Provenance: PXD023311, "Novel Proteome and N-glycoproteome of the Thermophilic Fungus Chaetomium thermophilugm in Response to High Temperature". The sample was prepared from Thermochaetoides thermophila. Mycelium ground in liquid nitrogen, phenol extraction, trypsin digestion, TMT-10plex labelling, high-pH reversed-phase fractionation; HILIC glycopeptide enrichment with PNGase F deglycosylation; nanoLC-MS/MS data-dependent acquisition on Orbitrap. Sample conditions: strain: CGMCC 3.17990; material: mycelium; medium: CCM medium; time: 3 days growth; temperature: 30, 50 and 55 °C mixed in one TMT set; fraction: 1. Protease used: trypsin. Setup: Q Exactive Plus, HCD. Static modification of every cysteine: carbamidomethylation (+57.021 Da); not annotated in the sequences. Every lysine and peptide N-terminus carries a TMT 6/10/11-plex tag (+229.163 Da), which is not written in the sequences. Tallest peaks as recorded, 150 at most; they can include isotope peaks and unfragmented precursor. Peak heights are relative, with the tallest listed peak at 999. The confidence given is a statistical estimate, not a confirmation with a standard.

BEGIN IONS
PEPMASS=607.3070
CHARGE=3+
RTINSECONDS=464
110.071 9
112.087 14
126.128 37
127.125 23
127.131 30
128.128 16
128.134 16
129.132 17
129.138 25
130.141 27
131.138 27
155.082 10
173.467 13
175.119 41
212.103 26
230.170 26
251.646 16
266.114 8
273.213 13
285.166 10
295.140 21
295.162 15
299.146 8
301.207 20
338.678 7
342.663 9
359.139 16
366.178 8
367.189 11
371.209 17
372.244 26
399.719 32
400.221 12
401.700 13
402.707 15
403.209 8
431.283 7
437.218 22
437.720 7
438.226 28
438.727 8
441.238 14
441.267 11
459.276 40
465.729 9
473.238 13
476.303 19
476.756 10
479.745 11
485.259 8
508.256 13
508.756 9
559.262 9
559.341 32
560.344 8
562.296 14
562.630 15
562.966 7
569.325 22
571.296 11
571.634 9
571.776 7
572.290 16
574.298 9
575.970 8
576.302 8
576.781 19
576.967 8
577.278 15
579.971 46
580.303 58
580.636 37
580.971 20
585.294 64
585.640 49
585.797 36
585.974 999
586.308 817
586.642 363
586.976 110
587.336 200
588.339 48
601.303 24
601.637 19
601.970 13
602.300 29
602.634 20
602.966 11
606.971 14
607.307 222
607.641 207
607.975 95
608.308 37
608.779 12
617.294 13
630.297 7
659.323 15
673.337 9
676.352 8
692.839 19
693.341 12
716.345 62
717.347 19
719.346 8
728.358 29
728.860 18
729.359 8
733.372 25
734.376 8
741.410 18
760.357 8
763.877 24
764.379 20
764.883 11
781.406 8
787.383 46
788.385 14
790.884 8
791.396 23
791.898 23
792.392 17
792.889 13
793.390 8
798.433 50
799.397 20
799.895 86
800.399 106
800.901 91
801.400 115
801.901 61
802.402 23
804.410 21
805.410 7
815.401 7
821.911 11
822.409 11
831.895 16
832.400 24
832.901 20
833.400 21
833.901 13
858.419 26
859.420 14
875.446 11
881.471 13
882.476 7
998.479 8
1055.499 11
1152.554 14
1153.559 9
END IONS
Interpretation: AASQPGGM(+15.99)AAGSSGNRR
Certainty: 99%
PTMs: oxidation on M8; Formula: C68[13C]4H123N26[15N]O26S; Intensity explained: 73%; Cleavages seen: 13 of 16; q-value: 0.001; Observed mass: 1818.899 Da; Residues the ladder does not order: P5-G6, G14-R16
Peak identities:
- imm. R-NH3, 112.09
- reporter ion, 126.13
- reporter ion, 127.13
- reporter ion, 127.13
- reporter ion, 128.13
- reporter ion, 128.13
- reporter ion, 129.13
- reporter ion, 129.14
- reporter ion, 130.14
- reporter ion, 131.14
- y1, 175.12
- int(PGG), 212.10
- whole tag, 230.17
- y4 2+, 251.65
- a1, 273.21
- y5 2+, 295.16
- b1, 301.21
- y6 2+, 338.68
- int(PGGM(+15.99)), 359.14
- y7 2+, 367.19
- b2, 372.24
- y8 2+, 402.71
- y8 2+ isotope, 403.21
- a3, 431.28
- y9 2+, 438.23
- y9 2+ isotope, 438.73
- b3-H2O, 441.27
- b3, 459.28
- y4-NH3, 485.26
- a4, 559.34
- a4 isotope, 560.34
- b4-H2O, 569.33
- y5-NH3, 572.29
- y13-CH4SO 2+, 585.29
- y13-CH4SO 2+ isotope, 585.80
- p-CH4SO 3+, 585.97
- p-CH4SO 3+ isotope, 586.31
- p-CH4SO 3+ 2nd isotope, 586.64
- p-CH4SO 3+ 3rd isotope, 586.98
- b4, 587.34
- b4 isotope, 588.34
- p-H2O 3+, 601.30
- p-H2O 3+ isotope, 601.64
- p-H2O 3+ 2nd isotope, 601.97
- p 3+, 607.31
- p 3+ isotope, 607.64
- p 3+ 2nd isotope, 607.98
- p 3+ 3rd isotope, 608.31
- y13 2+, 617.29
- y6-NH3, 659.32
- y6, 676.35
- y7-NH3, 716.35
- y7-NH3 isotope, 717.35
- y16-CH4SO 2+, 728.36
- y16-CH4SO 2+ isotope, 728.86
- y16-CH4SO 2+ 2nd isotope, 729.36
- y7, 733.37
- y7 isotope, 734.38
- b6, 741.41
- y16 2+, 760.36
- b7-NH3, 781.41
- y8-NH3, 787.38
- y8-NH3 isotope, 788.39
- b7, 798.43
- y8, 804.41
- y8 isotope, 805.41
- y9-NH3, 858.42
- y9-NH3 isotope, 859.42
- y9, 875.45
- b8-CH4SO, 881.47
- b8-CH4SO isotope, 882.48